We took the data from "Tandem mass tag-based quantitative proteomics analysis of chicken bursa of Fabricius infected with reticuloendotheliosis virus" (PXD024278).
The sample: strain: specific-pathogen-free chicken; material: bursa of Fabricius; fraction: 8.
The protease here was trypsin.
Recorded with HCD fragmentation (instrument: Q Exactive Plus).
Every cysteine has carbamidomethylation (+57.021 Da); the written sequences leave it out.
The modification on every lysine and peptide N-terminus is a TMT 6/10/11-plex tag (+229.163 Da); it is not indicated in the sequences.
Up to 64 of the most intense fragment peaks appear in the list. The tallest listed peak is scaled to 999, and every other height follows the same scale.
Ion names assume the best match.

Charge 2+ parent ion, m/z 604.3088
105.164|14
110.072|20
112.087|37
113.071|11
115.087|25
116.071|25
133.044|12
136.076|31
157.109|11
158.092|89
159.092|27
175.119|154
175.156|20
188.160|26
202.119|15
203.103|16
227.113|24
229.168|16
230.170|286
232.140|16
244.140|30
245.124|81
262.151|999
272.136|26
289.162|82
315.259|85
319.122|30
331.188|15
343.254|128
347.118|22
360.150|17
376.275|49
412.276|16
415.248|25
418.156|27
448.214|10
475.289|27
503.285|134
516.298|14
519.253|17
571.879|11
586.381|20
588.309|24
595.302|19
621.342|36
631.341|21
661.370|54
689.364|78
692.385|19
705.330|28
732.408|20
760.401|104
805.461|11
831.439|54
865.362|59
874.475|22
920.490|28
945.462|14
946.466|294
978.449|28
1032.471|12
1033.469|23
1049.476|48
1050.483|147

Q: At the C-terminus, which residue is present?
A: Arginine, written R.

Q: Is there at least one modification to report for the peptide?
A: None to report.

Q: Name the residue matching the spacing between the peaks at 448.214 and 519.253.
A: Spacing 71.039 -> alanine (A), residue mass 71.037.

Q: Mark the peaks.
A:
y2	262.151
b6	946.466
tag ion	230.170
y1	175.119
b2	503.285
b1	343.254
b4	760.401
y1-NH3	158.092
a1	315.259
y2-NH3	245.124
b3	689.364
y7	865.362
a3	661.370
b5	831.439
immonium R-NH3	112.087
internal CW-CO	319.122
y2-H2O	244.140
y6	705.330
immonium W	159.092
internal CWA	418.156
a2	475.289
internal CW	347.118
a4	732.408
precursor-H2O²⁺	595.302
y5	519.253
y3-NH3	360.150
immonium C(cam)	133.044
y1-H2O	157.109
y4	448.214

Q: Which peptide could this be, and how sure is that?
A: LCWAADSR
Est. probability: 0.99

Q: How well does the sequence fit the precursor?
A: Expected m/z 604.3082; deviation +1.0 ppm.

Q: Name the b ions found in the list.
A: b1, b2, b3, b4, b5 and b6.